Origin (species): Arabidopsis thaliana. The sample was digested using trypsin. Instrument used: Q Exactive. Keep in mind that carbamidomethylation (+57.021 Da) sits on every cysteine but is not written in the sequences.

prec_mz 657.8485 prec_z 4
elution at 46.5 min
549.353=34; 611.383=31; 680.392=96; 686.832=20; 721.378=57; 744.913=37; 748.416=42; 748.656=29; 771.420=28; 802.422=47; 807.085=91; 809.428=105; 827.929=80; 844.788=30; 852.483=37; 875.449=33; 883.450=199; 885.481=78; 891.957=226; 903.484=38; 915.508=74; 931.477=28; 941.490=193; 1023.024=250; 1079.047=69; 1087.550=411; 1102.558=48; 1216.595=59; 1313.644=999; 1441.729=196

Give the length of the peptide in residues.
21 amino acid residues.

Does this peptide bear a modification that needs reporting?
The answer is no.

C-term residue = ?
It is arginine (R).

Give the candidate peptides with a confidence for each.
DILLEYVQNVKPEFMEMFVKR, probability 0.99

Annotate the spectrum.
y4 = 549.353; y5 = 680.392; y11++ = 721.378; b13++ = 771.420; y6 = 809.428; y13++ = 827.929; y14-NH3++ = 883.450; y14++ = 891.957; y15++ = 941.490; y16++ = 1023.024; y17-NH3++ = 1079.047; y8 = 1087.550; y9 = 1216.595; y10 = 1313.644; y11 = 1441.729

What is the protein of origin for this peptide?
At1g63610 (F24D7.19, Q9CAC8), residues 87 to 107 (not unique: other genes encoding it, 4).

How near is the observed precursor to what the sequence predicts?
The expected m/z is 657.8446, making the error +6.0 ppm.

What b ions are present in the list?
b13.